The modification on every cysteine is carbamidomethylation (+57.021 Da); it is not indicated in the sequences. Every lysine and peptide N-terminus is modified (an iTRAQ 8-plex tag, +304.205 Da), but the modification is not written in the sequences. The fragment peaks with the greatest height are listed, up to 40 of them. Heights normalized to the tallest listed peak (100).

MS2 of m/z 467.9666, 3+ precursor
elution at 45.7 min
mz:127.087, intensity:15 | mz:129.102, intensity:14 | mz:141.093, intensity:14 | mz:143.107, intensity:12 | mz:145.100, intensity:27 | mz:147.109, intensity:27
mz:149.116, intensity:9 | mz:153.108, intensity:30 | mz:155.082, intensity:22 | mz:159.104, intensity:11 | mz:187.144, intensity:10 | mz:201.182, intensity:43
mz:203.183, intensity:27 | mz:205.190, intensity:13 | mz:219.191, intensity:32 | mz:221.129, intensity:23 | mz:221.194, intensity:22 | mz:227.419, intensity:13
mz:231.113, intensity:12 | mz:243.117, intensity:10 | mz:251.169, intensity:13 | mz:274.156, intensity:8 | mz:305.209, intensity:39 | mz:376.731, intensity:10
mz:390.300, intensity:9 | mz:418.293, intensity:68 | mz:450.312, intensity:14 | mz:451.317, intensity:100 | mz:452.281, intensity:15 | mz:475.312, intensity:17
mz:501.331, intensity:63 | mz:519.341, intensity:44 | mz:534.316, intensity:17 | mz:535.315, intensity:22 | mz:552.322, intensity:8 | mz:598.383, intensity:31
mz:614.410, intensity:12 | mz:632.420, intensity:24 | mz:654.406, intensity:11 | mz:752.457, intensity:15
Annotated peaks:
- y1, 451.317
- y2, 598.383
- b1, 418.293
- b2, 519.341
- b3, 632.420
- y4-H2O, 752.457
- y4-H2O²⁺, 376.731
- b2-H2O, 501.331
- b3-H2O, 614.410
- a1, 390.300
- whole tag, 305.209
Proposed sequence: ITLATFK
Assignment confidence: 0.95
Next best: none found

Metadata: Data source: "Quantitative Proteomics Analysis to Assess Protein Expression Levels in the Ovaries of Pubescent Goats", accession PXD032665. The sample is from Capra hircus. Conditions of this sample: strain: Anhui white goat; material: ovary; itraq mix: prepubertal and pubertal ovaries. The digest was prepared with trypsin. Acquisition was done on Q Exactive HF.